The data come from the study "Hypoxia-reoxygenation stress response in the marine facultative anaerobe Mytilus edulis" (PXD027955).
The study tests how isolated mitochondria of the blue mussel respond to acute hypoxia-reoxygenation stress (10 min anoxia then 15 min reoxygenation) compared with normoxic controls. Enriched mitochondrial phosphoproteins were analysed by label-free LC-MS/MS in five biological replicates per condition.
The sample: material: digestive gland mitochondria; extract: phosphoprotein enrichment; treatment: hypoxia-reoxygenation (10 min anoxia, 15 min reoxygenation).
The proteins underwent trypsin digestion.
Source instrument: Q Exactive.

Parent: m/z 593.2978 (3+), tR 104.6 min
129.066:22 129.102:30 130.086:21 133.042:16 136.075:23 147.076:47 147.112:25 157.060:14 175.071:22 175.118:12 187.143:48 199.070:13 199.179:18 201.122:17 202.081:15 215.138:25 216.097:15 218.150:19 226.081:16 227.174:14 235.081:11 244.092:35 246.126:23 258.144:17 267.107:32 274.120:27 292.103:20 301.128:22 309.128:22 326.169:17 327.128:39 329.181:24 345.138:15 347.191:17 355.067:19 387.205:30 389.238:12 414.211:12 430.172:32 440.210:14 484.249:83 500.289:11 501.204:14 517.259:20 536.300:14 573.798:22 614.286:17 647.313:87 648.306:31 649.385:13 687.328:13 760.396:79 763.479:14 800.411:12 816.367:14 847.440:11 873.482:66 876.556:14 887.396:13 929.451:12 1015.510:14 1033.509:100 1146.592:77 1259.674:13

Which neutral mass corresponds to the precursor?
1776.872 Da, obtained as 3 × (m/z − 1.00728).

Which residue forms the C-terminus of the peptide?
Lysine [K].

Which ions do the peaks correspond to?
y1: 147.112
y2: 218.150
y3: 347.191
y4: 484.249
y5: 647.313
y6: 760.396
y7: 873.482
y8: 1033.509
y8++: 517.259
y9: 1146.592
y9++: 573.798
y10: 1259.674
b2: 175.071
y1-H2O: 129.102
y1-NH3: 130.086
y2-NH3: 201.122
y3-H2O: 329.181
b2-H2O: 157.060
b8-H2O: 887.396
a2: 147.076
TI-CO internal: 187.143
IL-CO internal: 199.179
SN internal: 202.081
TI internal: 215.138
NE-CO internal: 216.097
NE-H2O internal: 226.081
IL internal: 227.174
NE internal: 244.092
LC[Carbamidomethyl]-CO internal: 246.126
HE internal: 267.107
LC[Carbamidomethyl] internal: 274.120
YH internal: 301.128
NET-H2O internal: 327.128
NET internal: 345.138
ILC[Carbamidomethyl] internal: 387.205
LYH internal: 414.211
YHE internal: 430.172
ILC[Carbamidomethyl]L internal: 500.289
YHEA internal: 501.204
immonium C(cam): 133.042
immonium Y: 136.075

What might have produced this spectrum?
SSNETILC[Carbamidomethyl]LLYHEAK
Probability: 99%

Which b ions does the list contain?
b2.